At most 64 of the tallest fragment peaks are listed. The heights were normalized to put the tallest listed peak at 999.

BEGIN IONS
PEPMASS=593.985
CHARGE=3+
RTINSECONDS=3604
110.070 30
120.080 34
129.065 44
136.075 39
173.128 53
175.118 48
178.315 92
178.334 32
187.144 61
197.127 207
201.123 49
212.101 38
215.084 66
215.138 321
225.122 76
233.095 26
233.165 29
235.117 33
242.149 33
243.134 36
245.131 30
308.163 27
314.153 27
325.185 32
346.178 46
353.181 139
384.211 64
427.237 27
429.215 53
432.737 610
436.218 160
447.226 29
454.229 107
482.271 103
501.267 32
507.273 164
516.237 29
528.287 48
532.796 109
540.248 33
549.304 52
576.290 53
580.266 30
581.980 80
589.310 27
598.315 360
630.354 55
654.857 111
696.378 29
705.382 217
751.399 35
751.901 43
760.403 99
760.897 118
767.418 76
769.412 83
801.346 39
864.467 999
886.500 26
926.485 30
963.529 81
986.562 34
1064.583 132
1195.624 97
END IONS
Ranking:
#1 EIQTLMTVPHENIVR (confidence 0.99)
Mods: none
Molecular formula: C77H130N22O24S
Calculated monoisotopic mass: 1778.9349 Da
Stretches of unproven order: E1-I2, E11-V14
Fragment ions:
864.467	y7
432.737	y7++
598.315	y10++
215.138	a2
705.382	y12++
197.127	internal VP
353.181	b3-H2O
1064.583	y9
760.897	y13-NH3++
654.857	y11++
532.796	y9++
454.229	b4-H2O
482.271	y8++
760.403	y13-H2O++
1195.624	y10
769.412	y13++
963.529	y8
767.418	y6
225.122	b2-H2O
215.084	internal MT-H2O
384.211	y6++
630.354	y5
173.128	internal TV-CO
429.215	internal MTVP
201.123	internal TV
175.118	y1
346.178	internal TLM
243.134	b2
235.117	internal PH
242.149	internal IQ
245.131	internal LM
110.070	H immonium
447.226	internal TLMT
696.378	y12-H2O++
589.310	y10-H2O++
233.095	internal MT

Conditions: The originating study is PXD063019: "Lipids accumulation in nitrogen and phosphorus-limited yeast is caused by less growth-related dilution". The study's record names Yarrowia lipolytica and Rhodotorula toruloides. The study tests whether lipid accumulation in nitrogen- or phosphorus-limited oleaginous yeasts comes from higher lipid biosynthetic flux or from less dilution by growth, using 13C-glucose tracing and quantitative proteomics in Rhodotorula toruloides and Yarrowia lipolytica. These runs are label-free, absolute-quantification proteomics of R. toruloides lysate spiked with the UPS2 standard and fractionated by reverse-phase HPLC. Experimental condition: strain: IFO0880; material: cells; method: label-free data-dependent acquisition, Orbitrap Fusion Lumos. The protease here was trypsin. Fragmentation technique: HCD.